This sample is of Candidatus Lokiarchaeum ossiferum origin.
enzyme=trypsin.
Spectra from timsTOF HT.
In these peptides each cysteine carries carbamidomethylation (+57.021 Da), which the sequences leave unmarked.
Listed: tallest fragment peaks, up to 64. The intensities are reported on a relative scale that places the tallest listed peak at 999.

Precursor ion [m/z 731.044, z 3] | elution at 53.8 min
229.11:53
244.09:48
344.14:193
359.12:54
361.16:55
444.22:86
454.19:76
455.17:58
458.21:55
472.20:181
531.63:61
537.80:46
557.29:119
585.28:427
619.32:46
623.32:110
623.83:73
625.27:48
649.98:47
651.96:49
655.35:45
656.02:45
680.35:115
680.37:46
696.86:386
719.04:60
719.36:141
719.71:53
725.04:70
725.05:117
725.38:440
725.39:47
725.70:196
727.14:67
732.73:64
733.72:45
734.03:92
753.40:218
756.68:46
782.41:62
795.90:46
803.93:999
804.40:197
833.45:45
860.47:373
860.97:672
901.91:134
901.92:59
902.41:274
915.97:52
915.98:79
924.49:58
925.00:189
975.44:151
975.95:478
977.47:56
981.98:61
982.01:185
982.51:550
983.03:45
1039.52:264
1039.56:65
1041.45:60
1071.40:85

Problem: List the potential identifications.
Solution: LDDQITLFRQEIDEINTK (prob. 99%)

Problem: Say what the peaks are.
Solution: y6 (719.36) | y10^2+ (623.32) | y11^2+ (696.86) | y12^2+ (753.40) | y13^2+ (803.93) | y14^2+ (860.47) | y15^2+ (924.49) | y16^2+ (982.01) | y17^2+ (1039.52) | b2 (229.11) | b3 (344.14) | b4 (472.20) | b5 (585.28) | b11^2+ (680.35) | y15-NH3^2+ (915.98) | b4-H2O (454.19) | b4-NH3 (455.17) | a5 (557.29) | p-H2O^3+ (725.05) | p-NH3^3+ (725.38) | int DQ (244.09) | int DDQ (359.12) | y14^2+ M+1 (860.97)

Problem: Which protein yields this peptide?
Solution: Transcription regulator TrmB N-terminal domain-containing protein (NEF87_001274, A0ABY6HQY6), residues 771 to 788.

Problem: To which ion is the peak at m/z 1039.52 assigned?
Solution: The ion y17^2+ gives the peak at m/z 1039.52; it corresponds to the last 17 residues (DDQITLFRQEIDEINTK), charge 2+.

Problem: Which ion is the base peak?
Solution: It is y13^2+ at m/z 803.93: the last 13 residues (TLFRQEIDEINTK), charge 2+.

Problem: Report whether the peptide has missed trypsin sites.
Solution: The number of missed sites is 1: after R9.